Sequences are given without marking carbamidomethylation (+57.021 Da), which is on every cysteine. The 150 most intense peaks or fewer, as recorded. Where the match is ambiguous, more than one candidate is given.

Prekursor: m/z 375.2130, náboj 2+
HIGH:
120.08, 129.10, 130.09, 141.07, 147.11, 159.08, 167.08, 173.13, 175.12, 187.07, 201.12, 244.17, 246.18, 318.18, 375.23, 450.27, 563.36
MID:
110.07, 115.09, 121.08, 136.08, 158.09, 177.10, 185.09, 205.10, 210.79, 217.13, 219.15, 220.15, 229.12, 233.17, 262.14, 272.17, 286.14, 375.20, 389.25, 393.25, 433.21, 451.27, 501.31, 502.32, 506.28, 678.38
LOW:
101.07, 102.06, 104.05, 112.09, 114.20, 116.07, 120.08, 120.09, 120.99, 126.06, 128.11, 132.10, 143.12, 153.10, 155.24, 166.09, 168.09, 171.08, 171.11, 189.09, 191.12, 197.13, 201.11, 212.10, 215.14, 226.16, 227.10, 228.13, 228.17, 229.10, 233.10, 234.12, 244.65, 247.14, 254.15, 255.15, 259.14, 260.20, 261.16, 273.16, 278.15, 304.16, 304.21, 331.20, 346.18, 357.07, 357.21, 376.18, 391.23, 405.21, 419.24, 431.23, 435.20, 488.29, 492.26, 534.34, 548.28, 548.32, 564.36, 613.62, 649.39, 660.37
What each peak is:
m/z 147.11: y1
m/z 246.18: y2
m/z 393.25: y3
m/z 450.27: y4
m/z 563.36: y5
m/z 678.38: y6
m/z 187.07: b2
m/z 129.10: y1-18
m/z 130.09: y1-17
m/z 228.17: y2-18
m/z 660.37: y6-18
m/z 159.08: a2
m/z 286.14: internal DIG
m/z 304.16: internal GFV
m/z 318.18: internal IGF
m/z 433.21: internal DIGF
m/z 120.08: imm(F)
m/z 121.08: imm(F)+i
m/z 451.27: y4+i
m/z 564.36: y5+i
Proposed peptide: ADIGFVK, probability 50% or ADLGFVK, probability 50%
Measured neutral mass: 748.411 Da

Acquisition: The biological material was derived from Homo sapiens. Sample conditions: material: brain microvessels; extract: tryptic peptides (FASP). Peptides were generated by digestion with trypsin. The measurements used Q Exactive HF as the mass spectrometer and HCD for fragmentation.